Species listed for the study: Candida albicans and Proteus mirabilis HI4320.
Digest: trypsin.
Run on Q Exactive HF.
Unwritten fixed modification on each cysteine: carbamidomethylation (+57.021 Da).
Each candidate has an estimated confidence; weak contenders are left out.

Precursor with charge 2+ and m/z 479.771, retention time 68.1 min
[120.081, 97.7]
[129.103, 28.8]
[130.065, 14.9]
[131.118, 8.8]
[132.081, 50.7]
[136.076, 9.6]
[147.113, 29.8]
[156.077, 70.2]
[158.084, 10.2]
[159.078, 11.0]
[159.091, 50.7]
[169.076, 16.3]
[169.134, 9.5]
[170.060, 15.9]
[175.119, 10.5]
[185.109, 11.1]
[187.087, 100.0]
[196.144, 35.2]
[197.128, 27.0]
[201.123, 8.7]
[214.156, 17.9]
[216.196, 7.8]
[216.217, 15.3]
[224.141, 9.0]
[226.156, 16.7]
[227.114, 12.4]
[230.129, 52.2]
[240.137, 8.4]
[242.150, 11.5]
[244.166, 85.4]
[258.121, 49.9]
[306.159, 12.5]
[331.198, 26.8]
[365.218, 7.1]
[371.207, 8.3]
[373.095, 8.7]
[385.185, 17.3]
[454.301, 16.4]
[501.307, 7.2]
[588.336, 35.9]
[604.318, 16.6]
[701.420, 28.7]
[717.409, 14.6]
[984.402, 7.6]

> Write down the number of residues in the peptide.
The peptide has 9 residues.

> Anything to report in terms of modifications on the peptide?
No, there is none to report.

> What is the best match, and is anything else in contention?
AWLSGLSPK 99%

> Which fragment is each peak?
ion	m/z
y1-18	129.103
y1	147.113
immonium W	159.091
y2-18	226.156
a2	230.129
y5-18^2	242.150
y2	244.166
b2	258.121
y3	331.198
b3	371.207
y5	501.307
y6	588.336
y7	701.420

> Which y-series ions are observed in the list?
y1, y2, y3, y5, y6 and y7.

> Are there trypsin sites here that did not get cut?
Missed cleavages: none.

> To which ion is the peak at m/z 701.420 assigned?
The ion y7 gives the peak at m/z 701.420; it corresponds to the last 7 residues (LSGLSPK), charge 1+.